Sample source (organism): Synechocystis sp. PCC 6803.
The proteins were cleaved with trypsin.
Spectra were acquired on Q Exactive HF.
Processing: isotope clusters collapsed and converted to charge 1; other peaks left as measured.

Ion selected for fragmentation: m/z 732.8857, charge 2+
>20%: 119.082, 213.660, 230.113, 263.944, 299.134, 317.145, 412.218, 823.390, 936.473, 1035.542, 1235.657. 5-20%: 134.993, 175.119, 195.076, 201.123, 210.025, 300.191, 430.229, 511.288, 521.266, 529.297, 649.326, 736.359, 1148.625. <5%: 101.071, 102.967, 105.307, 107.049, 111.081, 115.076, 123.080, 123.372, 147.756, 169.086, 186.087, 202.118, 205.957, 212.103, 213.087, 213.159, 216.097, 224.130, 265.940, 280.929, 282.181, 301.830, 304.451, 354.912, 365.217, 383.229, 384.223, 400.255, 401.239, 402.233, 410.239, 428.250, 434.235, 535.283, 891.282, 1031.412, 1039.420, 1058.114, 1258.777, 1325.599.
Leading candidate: TQSLVISSQSSTAR, 0.99
Modified residues: none
Calculated mass: 1463.7580 Da
Matched intensity: 72%
Bonds covered: 10 of 13
Protein match: D-fructose 1,6-bisphosphatase class 2/sedoheptulose 1,7-bisphosphatase (slr2094, P73922)
Location: 315-328
Species: Synechocystis sp.
Neutral mass: 1463.757 Da
Explained peaks:
y9	936.473
y8	823.390
b2	230.113
y10	1035.542
y12	1235.657
b3-H2O	299.134
b4-H2O	412.218
b3	317.145
y7	736.359
y11	1148.625
internal SL	201.123
b5	529.297
b4	430.229
internal SLV	300.191
y1	175.119
b5-H2O	511.288
y6	649.326
y5	521.266
b2-H2O	212.103
internal SLV-H2O	282.181
a4	402.233
Q immonium	101.071
internal QS	216.097
internal LV	213.159
b2-NH3	213.087
y4	434.235
a2	202.118
internal QSLV	428.250